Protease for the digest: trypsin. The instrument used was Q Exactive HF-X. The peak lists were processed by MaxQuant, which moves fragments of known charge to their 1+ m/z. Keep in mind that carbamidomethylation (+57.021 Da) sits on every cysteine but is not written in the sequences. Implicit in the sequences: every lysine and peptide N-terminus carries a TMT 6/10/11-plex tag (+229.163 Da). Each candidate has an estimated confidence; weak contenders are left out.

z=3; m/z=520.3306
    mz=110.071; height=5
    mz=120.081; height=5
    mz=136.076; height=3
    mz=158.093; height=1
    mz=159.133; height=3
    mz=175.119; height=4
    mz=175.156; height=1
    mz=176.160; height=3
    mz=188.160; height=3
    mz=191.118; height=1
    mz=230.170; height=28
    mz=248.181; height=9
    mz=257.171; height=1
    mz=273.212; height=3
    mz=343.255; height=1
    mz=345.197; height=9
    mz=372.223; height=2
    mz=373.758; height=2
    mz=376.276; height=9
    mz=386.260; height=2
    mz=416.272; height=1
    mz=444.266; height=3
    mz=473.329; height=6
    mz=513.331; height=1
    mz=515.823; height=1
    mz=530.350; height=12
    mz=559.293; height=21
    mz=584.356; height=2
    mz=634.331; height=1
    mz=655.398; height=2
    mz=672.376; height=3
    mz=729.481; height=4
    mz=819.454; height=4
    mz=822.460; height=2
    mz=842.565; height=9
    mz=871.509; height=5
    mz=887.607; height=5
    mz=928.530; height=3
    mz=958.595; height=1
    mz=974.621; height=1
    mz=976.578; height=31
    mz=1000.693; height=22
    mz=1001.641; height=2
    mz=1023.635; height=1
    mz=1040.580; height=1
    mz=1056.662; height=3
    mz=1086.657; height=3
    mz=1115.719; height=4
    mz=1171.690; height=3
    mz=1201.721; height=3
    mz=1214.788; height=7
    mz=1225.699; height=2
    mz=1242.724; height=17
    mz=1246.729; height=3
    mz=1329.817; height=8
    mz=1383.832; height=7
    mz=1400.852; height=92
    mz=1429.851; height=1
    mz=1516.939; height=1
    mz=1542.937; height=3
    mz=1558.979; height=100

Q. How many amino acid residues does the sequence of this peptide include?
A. Its length is 8 residues.

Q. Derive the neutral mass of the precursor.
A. The value is 1557.970 Da, the product of (m/z − 1.00728) and 3.

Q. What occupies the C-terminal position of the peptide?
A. The residue is lysine (K).

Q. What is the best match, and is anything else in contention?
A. {"DVDIKGPK": 0.99}

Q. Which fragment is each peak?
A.
230.170 → cleaved tag
345.197 → b1
376.276 → y1
416.272 → a2
444.266 → b2
473.329 → y2
530.350 → y3
559.293 → b3
672.376 → b4
887.607 → y4
1000.693 → y5
1086.657 → b6
1115.719 → y6
1214.788 → y7
1558.979 → precursor

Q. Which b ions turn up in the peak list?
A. b1, b2, b3, b4 and b6.